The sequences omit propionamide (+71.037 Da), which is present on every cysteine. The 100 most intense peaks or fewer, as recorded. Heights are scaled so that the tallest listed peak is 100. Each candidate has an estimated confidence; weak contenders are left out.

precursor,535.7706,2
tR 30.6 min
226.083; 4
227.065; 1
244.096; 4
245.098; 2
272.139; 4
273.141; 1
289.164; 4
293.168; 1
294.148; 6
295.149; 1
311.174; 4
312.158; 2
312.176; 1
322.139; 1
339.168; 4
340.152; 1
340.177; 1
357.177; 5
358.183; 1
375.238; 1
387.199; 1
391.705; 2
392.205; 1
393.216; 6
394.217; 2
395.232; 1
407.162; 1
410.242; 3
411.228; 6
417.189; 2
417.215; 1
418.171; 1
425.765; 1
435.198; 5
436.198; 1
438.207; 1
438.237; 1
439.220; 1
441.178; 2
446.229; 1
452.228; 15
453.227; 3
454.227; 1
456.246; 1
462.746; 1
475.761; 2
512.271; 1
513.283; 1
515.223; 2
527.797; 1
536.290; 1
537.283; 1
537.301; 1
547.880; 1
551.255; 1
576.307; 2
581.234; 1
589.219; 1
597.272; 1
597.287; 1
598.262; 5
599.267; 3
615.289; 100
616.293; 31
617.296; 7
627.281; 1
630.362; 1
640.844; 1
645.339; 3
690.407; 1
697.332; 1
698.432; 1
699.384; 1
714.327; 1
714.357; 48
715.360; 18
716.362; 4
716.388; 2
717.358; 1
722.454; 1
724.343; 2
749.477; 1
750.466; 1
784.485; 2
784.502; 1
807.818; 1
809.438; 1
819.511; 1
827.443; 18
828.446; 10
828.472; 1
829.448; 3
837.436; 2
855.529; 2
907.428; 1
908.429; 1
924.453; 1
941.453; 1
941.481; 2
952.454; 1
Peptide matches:
* ENLVYYNR (99%)
Molecular formula: C48H71N13O15 | Monoisotopic mass: 1069.5193 Da | Precursor mass error: +6.9 ppm | Intensity explained: 76% | Cleavages seen: 6 of 7 | Taxon: Homo sapiens
Fragment annotation:
226.083	b2-H2O
227.065	b2-NH3
244.096	b2
245.098	b2+i
272.139	y2-NH3
273.141	y2-NH3+i
289.164	y2
339.168	b3-H2O
340.152	b3-NH3
357.177	b3
358.183	b3+i
435.198	y3-NH3
436.198	y3-NH3+i
438.237	b4-H2O
439.220	b4-NH3
441.178	internal YYN
452.228	y3
453.227	y3+i
454.227	y3+2i
456.246	b4
598.262	y4-NH3
599.267	y4-NH3+i
615.289	y4
616.293	y4+i
617.296	y4+2i
697.332	y5-NH3
714.357	y5
715.360	y5+i
716.362	y5+2i
827.443	y6
828.446	y6+i
829.448	y6+2i
924.453	y7-NH3
941.481	y7

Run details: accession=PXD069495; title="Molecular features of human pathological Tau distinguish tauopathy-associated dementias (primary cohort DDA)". Biological source: Homo sapiens. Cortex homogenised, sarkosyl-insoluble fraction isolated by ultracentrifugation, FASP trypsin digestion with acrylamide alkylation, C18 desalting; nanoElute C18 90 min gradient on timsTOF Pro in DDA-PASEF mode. Sample details: material: cerebral cortex; clinical group: chronic traumatic encephalopathy; extract: sarkosyl-insoluble fraction. enzyme=trypsin. Note that the instrument was timsTOF Pro.